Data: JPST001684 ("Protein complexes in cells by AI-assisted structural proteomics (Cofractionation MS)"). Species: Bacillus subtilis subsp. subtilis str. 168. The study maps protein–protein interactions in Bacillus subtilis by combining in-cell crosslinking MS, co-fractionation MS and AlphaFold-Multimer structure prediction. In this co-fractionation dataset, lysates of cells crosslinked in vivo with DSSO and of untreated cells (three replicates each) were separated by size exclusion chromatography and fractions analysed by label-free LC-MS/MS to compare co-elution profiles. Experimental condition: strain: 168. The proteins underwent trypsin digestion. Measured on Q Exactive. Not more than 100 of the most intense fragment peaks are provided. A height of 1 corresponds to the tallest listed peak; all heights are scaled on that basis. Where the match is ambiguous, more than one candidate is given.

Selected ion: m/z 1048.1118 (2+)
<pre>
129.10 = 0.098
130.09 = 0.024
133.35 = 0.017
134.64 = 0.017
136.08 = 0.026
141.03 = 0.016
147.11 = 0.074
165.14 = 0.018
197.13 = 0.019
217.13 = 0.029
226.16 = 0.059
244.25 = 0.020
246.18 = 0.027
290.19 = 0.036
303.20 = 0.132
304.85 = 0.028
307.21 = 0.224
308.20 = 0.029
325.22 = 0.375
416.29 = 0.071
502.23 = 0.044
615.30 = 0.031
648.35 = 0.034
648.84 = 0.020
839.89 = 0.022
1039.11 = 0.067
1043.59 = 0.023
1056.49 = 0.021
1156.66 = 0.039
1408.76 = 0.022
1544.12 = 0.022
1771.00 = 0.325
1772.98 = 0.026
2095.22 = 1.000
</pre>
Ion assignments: 147.11 y1; 246.18 y2; 303.20 y3; 416.29 y4; 1771.00 y16; 226.16 b2; 325.22 b3; 648.35 b11 2+; 129.10 y1-H2O; 130.09 y1-NH3; 307.21 b3-H2O; 1039.11 precursor-H2O 2+; 2095.22 precursor; 197.13 int(PV); 502.23 int(PFQE)
Rank 1: KPVPFQELLNEIASLLGVK
Probability: 0.99
PTMs: none
Elemental formula: C98H163N23O27
Calculated mass: 2094.2089 Da
Intensity explained: 85%
Cleavages seen: 7 of 18
Protein: DNA-directed RNA polymerase subunit delta (rpoE, P12464)
Residues: 29-47
Protein's organism: Bacillus subtilis
Observed mass: 2094.209 Da
Residues whose order the peaks leave open: K1-P2, P4-E11, I12-L15